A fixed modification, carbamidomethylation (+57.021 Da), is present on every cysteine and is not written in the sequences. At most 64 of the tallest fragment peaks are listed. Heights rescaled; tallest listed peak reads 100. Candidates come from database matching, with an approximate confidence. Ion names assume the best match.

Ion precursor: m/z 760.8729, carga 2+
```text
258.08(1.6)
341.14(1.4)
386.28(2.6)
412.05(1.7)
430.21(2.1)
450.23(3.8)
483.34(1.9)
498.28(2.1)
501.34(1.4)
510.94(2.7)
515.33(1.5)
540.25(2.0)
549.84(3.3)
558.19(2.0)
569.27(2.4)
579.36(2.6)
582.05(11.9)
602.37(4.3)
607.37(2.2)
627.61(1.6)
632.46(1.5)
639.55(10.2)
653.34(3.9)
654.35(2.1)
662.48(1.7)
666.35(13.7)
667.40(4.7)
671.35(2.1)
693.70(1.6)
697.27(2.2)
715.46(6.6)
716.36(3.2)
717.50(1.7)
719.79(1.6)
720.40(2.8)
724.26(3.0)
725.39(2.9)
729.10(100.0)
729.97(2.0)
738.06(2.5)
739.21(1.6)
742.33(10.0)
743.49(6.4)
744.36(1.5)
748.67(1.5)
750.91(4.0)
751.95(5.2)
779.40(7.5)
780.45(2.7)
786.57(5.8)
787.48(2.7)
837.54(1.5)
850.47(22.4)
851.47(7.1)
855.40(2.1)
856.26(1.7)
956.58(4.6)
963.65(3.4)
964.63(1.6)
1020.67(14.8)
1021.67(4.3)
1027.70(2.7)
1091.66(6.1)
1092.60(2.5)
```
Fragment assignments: [(430.21, "b5"), (450.23, "y3"), (510.94, "y9(2+)"), (540.25, "b7-H2O"), (558.19, "b7"), (579.36, "y4"), (582.05, "y11(2+)"), (639.55, "y12(2+)"), (653.34, "b8-H2O"), (654.35, "b8-H2O M+1"), (666.35, "y5"), (667.40, "y5 M+1"), (671.35, "b8"), (724.26, "b9-H2O"), (742.33, "b9"), (751.95, "p-H2O(2+)"), (779.40, "y6"), (780.45, "y6 M+1"), (850.47, "y7"), (851.47, "y7 M+1"), (855.40, "b10"), (963.65, "y8"), (964.63, "y8 M+1"), (1020.67, "y9"), (1021.67, "y9 M+1"), (1091.66, "y10"), (1092.60, "y10 M+1")]
Assignment: AGDDAAGLAISEKM(+15.99)R
Posterior probability: 99%
Competing matches: none found
Mods: oxidation on M14
Molecular formula: C61H105N19O24S
Theoretical neutral mass: 1519.7301 Da
Precursor error: +0.8 ppm
Share of listed intensity explained: 45%
Bond coverage: 10 of 14
Protein match: Flagellin (hag, P02968)
Position in protein: 39-53
Species: Bacillus subtilis

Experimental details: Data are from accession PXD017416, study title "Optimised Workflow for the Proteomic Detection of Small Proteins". Taxonomy: Bacillus subtilis subsp. subtilis str. 168. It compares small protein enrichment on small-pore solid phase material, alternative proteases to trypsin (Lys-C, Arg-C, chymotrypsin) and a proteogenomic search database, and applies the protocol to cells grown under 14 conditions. Sample details: strain: 168 trp+; material: cells (intracellular proteins); extract: Arg-C digest; method: LTQ Orbitrap Elite, CID. enzyme=trypsin. For these spectra the fragmentation method was CID. Fragments were measured at unit resolution, so match them within 0.5 m/z.